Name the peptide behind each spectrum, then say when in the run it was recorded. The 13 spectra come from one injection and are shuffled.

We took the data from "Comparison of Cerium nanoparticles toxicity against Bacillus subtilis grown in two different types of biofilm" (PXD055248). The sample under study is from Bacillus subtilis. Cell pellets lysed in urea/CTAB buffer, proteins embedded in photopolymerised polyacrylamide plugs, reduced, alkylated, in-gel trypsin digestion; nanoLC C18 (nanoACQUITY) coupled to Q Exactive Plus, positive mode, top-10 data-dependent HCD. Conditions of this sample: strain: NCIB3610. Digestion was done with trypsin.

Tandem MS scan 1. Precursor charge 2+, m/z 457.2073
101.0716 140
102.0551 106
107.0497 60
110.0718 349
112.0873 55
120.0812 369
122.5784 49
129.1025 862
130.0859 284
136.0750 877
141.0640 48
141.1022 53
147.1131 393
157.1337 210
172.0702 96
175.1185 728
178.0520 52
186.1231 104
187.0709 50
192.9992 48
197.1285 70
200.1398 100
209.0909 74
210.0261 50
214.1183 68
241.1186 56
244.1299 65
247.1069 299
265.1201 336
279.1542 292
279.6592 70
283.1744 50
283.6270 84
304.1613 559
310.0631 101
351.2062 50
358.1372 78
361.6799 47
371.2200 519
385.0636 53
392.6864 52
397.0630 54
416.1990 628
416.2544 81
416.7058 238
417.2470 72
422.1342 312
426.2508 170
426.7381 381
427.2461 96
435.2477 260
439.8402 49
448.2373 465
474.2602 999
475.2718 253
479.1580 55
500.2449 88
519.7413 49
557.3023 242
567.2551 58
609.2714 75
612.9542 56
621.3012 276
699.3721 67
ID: EYM(ox)GIER, 0.99
Annotation: 175.1185 y(1) | 304.1613 y(2) | 417.2470 y(3) | 621.3012 y(5) | 392.6864 y(6)++ | 557.3023 y(5)-CH4SO | 422.1342 b(3)-H2O | 479.1580 b(4)-H2O | 102.0551 a(1) | 265.1201 a(2) | 112.0873 Imm-R-NH3 | 136.0750 Imm-Y
tR = 11.7 min

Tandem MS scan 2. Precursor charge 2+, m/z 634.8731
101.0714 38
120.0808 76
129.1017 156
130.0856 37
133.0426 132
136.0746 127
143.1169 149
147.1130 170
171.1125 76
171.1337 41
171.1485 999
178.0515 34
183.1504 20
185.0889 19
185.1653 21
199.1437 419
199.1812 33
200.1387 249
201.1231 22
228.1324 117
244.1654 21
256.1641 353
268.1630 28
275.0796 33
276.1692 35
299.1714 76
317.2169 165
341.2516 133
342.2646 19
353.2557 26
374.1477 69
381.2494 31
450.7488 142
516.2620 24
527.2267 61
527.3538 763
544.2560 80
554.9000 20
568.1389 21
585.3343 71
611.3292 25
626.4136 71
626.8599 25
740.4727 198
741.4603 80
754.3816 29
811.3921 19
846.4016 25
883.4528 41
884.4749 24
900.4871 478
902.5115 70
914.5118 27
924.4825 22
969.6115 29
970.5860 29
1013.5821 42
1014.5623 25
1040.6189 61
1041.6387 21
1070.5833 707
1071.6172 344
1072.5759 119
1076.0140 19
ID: VVGLC(cam)NVPIGIK, 0.99
Annotation: 147.1130 y(1) | 317.2169 y(3) | 527.3538 y(5) | 626.4136 y(6) | 740.4727 y(7) | 900.4871 y(8) | 450.7488 y(8)++ | 1013.5821 y(9) | 1070.5833 y(10) | 585.3343 y(11)++ | 199.1437 b(2) | 256.1641 b(3) | 129.1017 y(1)-H2O | 130.0856 y(1)-NH3 | 883.4528 y(8)-NH3 | 171.1485 a(2) | 143.1169 internal GL-CO | 171.1125 internal GL | 268.1630 internal PIG | 275.0796 internal C(cam)N | 374.1477 internal C(cam)NV | 381.2494 internal PIGI | 133.0426 Imm-C(cam)
tR = 43.8 min

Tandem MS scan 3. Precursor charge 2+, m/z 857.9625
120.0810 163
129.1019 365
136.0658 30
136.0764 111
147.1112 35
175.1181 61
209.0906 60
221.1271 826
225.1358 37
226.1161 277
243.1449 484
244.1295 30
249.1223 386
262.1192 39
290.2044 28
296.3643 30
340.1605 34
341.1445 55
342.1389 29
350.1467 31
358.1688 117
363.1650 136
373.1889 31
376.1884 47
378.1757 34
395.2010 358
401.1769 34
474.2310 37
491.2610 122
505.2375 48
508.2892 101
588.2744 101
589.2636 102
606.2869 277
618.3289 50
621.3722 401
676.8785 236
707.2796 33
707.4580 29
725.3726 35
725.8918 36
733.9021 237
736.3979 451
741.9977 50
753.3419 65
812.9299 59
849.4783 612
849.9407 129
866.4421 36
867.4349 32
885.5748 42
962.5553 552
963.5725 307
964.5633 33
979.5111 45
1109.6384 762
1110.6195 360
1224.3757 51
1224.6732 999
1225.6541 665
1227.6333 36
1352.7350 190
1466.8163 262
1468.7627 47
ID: TFNKDFLIDLIGYR, 0.99
Annotation: 175.1181 y(1) | 395.2010 y(3) | 508.2892 y(4) | 621.3722 y(5) | 736.3979 y(6) | 849.4783 y(7) | 962.5553 y(8) | 1109.6384 y(9) | 1224.6732 y(10) | 1352.7350 y(11) | 676.8785 y(11)++ | 1466.8163 y(12) | 733.9021 y(12)++ | 249.1223 b(2) | 363.1650 b(3) | 491.2610 b(4) | 606.2869 b(5) | 753.3419 b(6) | 866.4421 b(7) | 979.5111 b(8) | 378.1757 y(3)-NH3 | 474.2310 b(4)-NH3 | 588.2744 b(5)-H2O | 589.2636 b(5)-NH3 | 221.1271 a(2) | 243.1449 internal NK | 244.1295 internal KD | 262.1192 internal FN | 358.1688 internal NKD | 376.1884 internal DFL | 505.2375 internal FNKD | 120.0810 Imm-F | 136.0764 Imm-Y
tR = 62.4 min

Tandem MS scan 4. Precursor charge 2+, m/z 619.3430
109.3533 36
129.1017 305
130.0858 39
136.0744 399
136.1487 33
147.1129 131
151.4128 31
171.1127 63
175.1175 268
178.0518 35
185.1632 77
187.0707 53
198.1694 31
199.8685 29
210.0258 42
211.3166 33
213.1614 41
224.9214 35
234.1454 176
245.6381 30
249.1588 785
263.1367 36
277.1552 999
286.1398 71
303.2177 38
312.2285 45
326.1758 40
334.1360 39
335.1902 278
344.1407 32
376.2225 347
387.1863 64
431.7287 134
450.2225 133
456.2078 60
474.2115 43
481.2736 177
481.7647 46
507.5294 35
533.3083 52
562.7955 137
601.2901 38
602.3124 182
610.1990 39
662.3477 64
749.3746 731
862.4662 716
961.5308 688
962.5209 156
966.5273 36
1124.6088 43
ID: LYVISEETKR, 0.99
Annotation: 175.1175 y(1) | 303.2177 y(2) | 533.3083 y(4) | 662.3477 y(5) | 749.3746 y(6) | 862.4662 y(7) | 431.7287 y(7)++ | 961.5308 y(8) | 481.2736 y(8)++ | 1124.6088 y(9) | 562.7955 y(9)++ | 277.1552 b(2) | 376.2225 b(3) | 249.1588 a(2) | 185.1632 internal VI-CO | 213.1614 internal VI | 136.0744 Imm-Y
tR = 20.0 min

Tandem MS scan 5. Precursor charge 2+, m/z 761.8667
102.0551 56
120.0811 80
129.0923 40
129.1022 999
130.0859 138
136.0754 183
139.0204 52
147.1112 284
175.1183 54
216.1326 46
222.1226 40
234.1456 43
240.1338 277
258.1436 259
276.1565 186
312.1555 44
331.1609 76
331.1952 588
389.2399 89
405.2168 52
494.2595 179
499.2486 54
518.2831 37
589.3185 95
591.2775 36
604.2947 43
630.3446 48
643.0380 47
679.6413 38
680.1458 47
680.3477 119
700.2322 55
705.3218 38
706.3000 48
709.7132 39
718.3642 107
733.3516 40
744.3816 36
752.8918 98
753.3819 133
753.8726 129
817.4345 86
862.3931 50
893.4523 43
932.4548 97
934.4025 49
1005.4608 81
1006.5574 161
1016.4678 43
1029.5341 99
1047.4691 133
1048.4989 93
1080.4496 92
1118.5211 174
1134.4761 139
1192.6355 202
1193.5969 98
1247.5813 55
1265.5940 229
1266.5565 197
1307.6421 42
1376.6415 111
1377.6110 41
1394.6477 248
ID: KEFADDVEAEIEK, 0.99
Annotation: 147.1112 y(1) | 276.1565 y(2) | 389.2399 y(3) | 518.2831 y(4) | 589.3185 y(5) | 718.3642 y(6) | 817.4345 y(7) | 932.4548 y(8) | 1047.4691 y(9) | 1118.5211 y(10) | 1265.5940 y(11) | 1394.6477 y(12) | 258.1436 b(2) | 405.2168 b(3) | 591.2775 b(5) | 706.3000 b(6) | 934.4025 b(8) | 1005.4608 b(9) | 1134.4761 b(10) | 1247.5813 b(11) | 1376.6415 b(12) | 129.1022 y(1)-H2O | 130.0859 y(1)-NH3 | 1377.6110 y(12)-NH3 | 240.1338 b(2)-H2O | 102.0551 Imm-E | 120.0811 Imm-F
tR = 29.4 min

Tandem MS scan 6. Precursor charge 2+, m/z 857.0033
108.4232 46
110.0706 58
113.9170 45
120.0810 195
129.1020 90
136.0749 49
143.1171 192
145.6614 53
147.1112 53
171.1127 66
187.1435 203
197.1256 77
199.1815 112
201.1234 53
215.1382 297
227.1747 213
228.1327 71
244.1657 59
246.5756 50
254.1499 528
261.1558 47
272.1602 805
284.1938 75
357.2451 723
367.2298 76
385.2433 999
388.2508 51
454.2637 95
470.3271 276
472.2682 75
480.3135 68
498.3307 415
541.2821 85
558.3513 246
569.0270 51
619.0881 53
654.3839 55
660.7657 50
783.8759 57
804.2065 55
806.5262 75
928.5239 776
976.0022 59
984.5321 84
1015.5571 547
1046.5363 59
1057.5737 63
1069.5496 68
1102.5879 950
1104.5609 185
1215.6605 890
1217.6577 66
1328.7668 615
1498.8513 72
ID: ITGIILSSPC(cam)LGLQIK, 0.99
Annotation: 147.1112 y(1) | 388.2508 y(3) | 558.3513 y(5) | 928.5239 y(8) | 1015.5571 y(9) | 1102.5879 y(10) | 1215.6605 y(11) | 1328.7668 y(12) | 1498.8513 y(14) | 215.1382 b(2) | 272.1602 b(3) | 385.2433 b(4) | 498.3307 b(5) | 129.1020 y(1)-H2O | 197.1256 b(2)-H2O | 254.1499 b(3)-H2O | 367.2298 b(4)-H2O | 480.3135 b(5)-H2O | 187.1435 a(2) | 244.1657 a(3) | 357.2451 a(4) | 143.1171 internal GI-CO | 171.1127 internal GI | 199.1815 internal II-CO | 201.1234 internal LS | 227.1747 internal II | 284.1938 internal GII | 541.2821 internal PC(cam)LGL
tR = 58.0 min

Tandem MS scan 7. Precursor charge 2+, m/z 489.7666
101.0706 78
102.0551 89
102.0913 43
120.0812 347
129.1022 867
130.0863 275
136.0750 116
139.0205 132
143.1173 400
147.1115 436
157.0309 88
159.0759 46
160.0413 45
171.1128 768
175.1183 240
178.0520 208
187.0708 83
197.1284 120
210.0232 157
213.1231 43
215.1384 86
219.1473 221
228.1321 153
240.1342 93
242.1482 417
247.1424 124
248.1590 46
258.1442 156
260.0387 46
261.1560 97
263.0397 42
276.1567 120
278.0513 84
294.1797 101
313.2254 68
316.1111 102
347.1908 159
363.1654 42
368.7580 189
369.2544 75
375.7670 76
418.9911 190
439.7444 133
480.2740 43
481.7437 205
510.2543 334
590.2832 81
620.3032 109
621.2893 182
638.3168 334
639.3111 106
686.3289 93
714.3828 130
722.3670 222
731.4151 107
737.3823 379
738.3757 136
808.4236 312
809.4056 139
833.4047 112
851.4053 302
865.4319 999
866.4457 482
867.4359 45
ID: LGAVQYAEK, 0.99
Annotation: 147.1115 y(1) | 276.1567 y(2) | 347.1908 y(3) | 510.2543 y(4) | 638.3168 y(5) | 737.3823 y(6) | 808.4236 y(7) | 865.4319 y(8) | 171.1128 b(2) | 242.1482 b(3) | 129.1022 y(1)-H2O | 130.0863 y(1)-NH3 | 258.1442 y(2)-H2O | 620.3032 y(5)-H2O | 621.2893 y(5)-NH3 | 143.1173 a(2) | 228.1321 internal VQ | 363.1654 internal QYA | 101.0706 Imm-Q | 102.0551 Imm-E | 136.0750 Imm-Y
tR = 15.4 min

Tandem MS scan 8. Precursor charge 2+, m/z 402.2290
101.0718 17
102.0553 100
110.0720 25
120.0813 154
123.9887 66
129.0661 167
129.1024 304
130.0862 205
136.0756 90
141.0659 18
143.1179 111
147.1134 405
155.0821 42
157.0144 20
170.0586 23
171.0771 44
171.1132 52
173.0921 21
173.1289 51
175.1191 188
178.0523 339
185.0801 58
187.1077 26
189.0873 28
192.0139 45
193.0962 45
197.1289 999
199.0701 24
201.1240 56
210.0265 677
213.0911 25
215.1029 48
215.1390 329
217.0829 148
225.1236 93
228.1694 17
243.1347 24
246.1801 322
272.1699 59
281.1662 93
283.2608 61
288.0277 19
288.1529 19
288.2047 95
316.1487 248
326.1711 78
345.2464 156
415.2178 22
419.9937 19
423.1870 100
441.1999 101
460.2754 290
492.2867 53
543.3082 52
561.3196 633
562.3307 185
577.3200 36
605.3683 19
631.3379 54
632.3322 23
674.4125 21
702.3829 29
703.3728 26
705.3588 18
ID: EITDVVK, 0.99
Annotation: 147.1134 y(1) | 246.1801 y(2) | 345.2464 y(3) | 460.2754 y(4) | 561.3196 y(5) | 281.1662 y(5)++ | 674.4125 y(6) | 243.1347 b(2) | 129.1024 y(1)-H2O | 130.0862 y(1)-NH3 | 228.1694 y(2)-H2O | 543.3082 y(5)-H2O | 225.1236 b(2)-H2O | 326.1711 b(3)-H2O | 441.1999 b(4)-H2O | 102.0553 a(1) | 215.1390 a(2) | 316.1487 internal TDV | 415.2178 internal TDVV
tR = 17.8 min

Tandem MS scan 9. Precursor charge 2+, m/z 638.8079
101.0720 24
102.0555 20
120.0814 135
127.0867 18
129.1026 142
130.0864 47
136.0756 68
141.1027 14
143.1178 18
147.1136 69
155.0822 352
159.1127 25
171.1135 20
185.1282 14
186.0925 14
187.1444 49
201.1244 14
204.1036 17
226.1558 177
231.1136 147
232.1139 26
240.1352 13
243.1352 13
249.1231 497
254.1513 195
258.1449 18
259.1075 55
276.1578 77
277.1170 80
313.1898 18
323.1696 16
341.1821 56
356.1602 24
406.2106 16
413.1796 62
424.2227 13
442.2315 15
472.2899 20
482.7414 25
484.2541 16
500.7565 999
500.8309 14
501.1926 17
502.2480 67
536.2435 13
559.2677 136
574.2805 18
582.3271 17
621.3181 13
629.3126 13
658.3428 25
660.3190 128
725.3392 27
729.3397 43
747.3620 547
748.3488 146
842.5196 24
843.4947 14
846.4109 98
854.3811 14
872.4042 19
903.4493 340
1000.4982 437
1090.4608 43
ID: EFPGVSTGPEEK, 0.99
Annotation: 147.1136 y(1) | 276.1578 y(2) | 502.2480 y(4) | 559.2677 y(5) | 660.3190 y(6) | 747.3620 y(7) | 846.4109 y(8) | 903.4493 y(9) | 1000.4982 y(10) | 500.7565 y(10)++ | 574.2805 y(11)++ | 277.1170 b(2) | 872.4042 b(9) | 129.1026 y(1)-H2O | 130.0864 y(1)-NH3 | 258.1449 y(2)-H2O | 729.3397 y(7)-H2O | 259.1075 b(2)-H2O | 356.1602 b(3)-H2O | 413.1796 b(4)-H2O | 102.0555 a(1) | 249.1231 a(2) | 127.0867 internal PG-CO | 155.0822 internal PG | 254.1513 internal PGV | 341.1821 internal PGVS | 442.2315 internal PGVST | 120.0814 Imm-F
tR = 23.1 min

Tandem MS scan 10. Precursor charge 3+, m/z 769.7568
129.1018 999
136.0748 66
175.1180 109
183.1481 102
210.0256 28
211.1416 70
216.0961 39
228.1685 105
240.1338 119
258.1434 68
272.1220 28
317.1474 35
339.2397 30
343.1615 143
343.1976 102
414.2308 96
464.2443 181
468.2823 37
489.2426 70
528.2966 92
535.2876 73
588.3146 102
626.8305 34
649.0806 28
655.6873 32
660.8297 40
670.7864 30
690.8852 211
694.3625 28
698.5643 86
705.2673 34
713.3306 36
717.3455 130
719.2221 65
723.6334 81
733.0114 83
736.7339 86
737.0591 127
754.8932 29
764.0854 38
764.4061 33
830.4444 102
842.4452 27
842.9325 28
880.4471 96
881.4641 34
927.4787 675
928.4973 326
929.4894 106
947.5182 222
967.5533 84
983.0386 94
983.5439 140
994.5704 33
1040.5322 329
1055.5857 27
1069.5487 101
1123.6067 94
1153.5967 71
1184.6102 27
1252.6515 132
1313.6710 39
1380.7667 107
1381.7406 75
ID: VKDAPIKEIEEKPLEVAQDR, 0.99
Annotation: 175.1180 y(1) | 489.2426 y(4) | 588.3146 y(5) | 717.3455 y(6) | 830.4444 y(7) | 927.4787 y(8) | 464.2443 y(8)++ | 1055.5857 y(9) | 528.2966 y(9)++ | 1184.6102 y(10) | 1313.6710 y(11) | 842.4452 y(14)++ | 947.5182 y(16)++ | 983.0386 y(17)++ | 655.6873 y(17)+++ | 1040.5322 y(18)++ | 736.7339 y(19)+++ | 228.1685 b(2) | 343.1976 b(3) | 414.2308 b(4) | 626.8305 b(11)++ | 1380.7667 b(12) | 690.8852 b(12)++ | 211.1416 b(2)-NH3 | 764.0854 precursor-NH3+++ | 240.1338 internal KE-H2O | 258.1434 internal KE | 339.2397 internal PIK | 468.2823 internal PIKE | 983.5439 y(17)++ isotope
tR = 30.4 min

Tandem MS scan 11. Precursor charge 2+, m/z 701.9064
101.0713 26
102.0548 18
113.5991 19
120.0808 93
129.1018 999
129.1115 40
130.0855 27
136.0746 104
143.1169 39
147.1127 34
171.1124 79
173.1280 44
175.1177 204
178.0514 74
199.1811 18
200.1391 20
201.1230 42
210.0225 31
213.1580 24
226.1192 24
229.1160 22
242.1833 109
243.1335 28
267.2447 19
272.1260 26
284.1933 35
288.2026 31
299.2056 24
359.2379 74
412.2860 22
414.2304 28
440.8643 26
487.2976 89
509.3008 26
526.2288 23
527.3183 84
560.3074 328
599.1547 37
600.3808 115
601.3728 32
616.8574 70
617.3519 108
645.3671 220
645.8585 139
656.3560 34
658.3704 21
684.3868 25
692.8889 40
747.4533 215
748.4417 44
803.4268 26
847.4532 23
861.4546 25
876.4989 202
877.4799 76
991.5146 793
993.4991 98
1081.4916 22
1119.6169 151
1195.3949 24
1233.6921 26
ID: IGLKDEFLQAIR, 0.99
Annotation: 175.1177 y(1) | 288.2026 y(2) | 359.2379 y(3) | 487.2976 y(4) | 600.3808 y(5) | 747.4533 y(6) | 876.4989 y(7) | 991.5146 y(8) | 1119.6169 y(9) | 560.3074 y(9)++ | 616.8574 y(10)++ | 645.3671 y(11)++ | 171.1124 b(2) | 284.1933 b(3) | 412.2860 b(4) | 527.3183 b(5) | 656.3560 b(6) | 803.4268 b(7) | 509.3008 b(5)-H2O | 143.1169 a(2) | 692.8889 precursor-H2O++ | 242.1833 internal LK | 299.2056 internal GLK | 414.2304 internal GLKD | 101.0713 Imm-Q | 102.0548 Imm-E | 120.0808 Imm-F | 129.1115 Imm-R
tR = 45.6 min

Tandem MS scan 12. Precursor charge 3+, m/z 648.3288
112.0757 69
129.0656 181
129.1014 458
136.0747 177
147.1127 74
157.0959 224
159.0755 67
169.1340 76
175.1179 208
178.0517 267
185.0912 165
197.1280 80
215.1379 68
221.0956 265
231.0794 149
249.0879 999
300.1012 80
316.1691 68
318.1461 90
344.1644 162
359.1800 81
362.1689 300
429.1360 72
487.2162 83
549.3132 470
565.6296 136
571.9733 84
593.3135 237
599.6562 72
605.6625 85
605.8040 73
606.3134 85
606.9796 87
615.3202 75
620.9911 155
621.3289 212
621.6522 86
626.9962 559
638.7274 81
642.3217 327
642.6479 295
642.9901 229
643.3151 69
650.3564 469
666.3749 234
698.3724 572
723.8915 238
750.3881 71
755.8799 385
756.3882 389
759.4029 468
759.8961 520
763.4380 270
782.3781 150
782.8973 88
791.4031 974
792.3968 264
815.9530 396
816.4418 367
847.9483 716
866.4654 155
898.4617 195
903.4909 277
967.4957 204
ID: M(ox)TLADGKDKGM(ox)LTGGLFR, 0.99
Annotation: 175.1179 y(1) | 549.3132 y(5) | 650.3564 y(6) | 763.4380 y(7) | 967.4957 y(9) | 605.8040 y(11)++ | 698.3724 y(13)++ | 755.8799 y(14)++ | 791.4031 y(15)++ | 847.9483 y(16)++ | 565.6296 y(16)+++ | 898.4617 y(17)++ | 249.0879 b(2) | 362.1689 b(3) | 759.4029 y(15)-CH4SO++ | 782.8973 y(15)-NH3++ | 866.4654 y(17)-CH4SO++ | 185.0912 b(2)-CH4SO | 231.0794 b(2)-H2O | 344.1644 b(3)-H2O | 221.0956 a(2) | 642.3217 precursor-H2O+++ | 642.6479 precursor-NH3+++ | 159.0755 internal TG | 197.1280 internal TL-H2O | 215.1379 internal TL | 318.1461 internal GM(ox)L | 756.3882 y(14)++ isotope
tR = 29.0 min

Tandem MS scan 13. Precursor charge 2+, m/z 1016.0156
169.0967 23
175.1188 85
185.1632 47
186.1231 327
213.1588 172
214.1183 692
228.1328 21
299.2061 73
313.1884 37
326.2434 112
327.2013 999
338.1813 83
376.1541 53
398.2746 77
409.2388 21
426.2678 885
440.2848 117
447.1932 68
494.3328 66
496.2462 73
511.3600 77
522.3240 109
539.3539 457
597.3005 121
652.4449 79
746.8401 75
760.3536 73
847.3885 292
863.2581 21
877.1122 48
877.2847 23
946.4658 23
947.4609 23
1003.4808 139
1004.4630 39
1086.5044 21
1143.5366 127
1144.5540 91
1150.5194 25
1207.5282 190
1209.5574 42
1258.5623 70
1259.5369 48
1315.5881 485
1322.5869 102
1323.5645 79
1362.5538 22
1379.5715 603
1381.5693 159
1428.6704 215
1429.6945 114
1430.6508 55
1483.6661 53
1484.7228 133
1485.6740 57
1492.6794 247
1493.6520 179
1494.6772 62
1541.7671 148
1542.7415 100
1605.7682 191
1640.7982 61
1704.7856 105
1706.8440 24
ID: NVIVLIGDGM(ox)GVSYTSAYR, 0.99
Annotation: 175.1188 y(1) | 338.1813 y(2) | 496.2462 y(4) | 597.3005 y(5) | 760.3536 y(6) | 847.3885 y(7) | 946.4658 y(8) | 1003.4808 y(9) | 1150.5194 y(10) | 1207.5282 y(11) | 1322.5869 y(12) | 1379.5715 y(13) | 1492.6794 y(14) | 746.8401 y(14)++ | 1605.7682 y(15) | 214.1183 b(2) | 327.2013 b(3) | 426.2678 b(4) | 539.3539 b(5) | 652.4449 b(6) | 1143.5366 y(11)-CH4SO | 1258.5623 y(12)-CH4SO | 1315.5881 y(13)-CH4SO | 1362.5538 y(13)-NH3 | 1428.6704 y(14)-CH4SO | 409.2388 b(4)-NH3 | 522.3240 b(5)-NH3 | 186.1231 a(2) | 299.2061 a(3) | 398.2746 a(4) | 511.3600 a(5) | 185.1632 internal VI-CO | 213.1588 internal VI | 326.2434 internal IVL | 947.4609 y(8) isotope
tR = 47.6 min